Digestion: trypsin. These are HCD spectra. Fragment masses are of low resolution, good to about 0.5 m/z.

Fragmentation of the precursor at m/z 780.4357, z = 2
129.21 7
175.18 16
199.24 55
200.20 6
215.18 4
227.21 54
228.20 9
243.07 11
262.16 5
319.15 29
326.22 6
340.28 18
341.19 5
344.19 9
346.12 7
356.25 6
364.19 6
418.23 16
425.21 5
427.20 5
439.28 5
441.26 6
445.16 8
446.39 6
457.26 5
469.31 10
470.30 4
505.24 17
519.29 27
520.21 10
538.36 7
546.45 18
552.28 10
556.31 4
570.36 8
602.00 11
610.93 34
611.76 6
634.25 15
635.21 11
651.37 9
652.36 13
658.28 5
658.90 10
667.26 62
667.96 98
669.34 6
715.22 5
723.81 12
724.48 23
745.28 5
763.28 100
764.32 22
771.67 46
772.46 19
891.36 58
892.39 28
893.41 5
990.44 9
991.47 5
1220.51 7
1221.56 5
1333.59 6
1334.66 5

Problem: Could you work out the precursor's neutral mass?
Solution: Using (m/z − 1.00728) × 2, the mass is 1558.857 Da.

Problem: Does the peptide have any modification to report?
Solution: No, none to report.

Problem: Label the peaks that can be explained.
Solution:
175.18 y1 +R
519.29 y4 +SKE
634.25 y5 +D
763.28 y6 +E
891.36 y7 +K
990.44 y8 +V
546.45 y9++ +T
1220.51 y10 +E
610.93 y10++
1333.59 y11 +L
667.26 y11++
723.81 y12++ +I
227.21 b2 +LI
340.28 b3 +L
469.31 b4 +E
570.36 b5 +T
669.34 b6 +V
745.28 y6-H2O
602.00 y10-H2O++
552.28 b5-H2O
651.37 b6-H2O
199.24 a2
441.26 a4
771.67 parent-H2O++
470.30 b4 isotope
520.21 y4 isotope
764.32 y6 isotope
892.39 y7 isotope
991.47 y8 isotope
1221.56 y10 isotope
1334.66 y11 isotope

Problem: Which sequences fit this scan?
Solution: LILETVKEDSKER - 0.99

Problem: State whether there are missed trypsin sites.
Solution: Cleavage did not occur after K7 and K11; the total is 2.

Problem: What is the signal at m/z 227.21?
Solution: The m/z 227.21 peak is b2, meaning the first 2 residues (LI), charge 1+.

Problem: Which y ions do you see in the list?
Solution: y1, y4, y5, y6, y7, y8, y9, y10, y11 and y12.

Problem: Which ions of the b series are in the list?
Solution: b2, b3, b4, b5 and b6.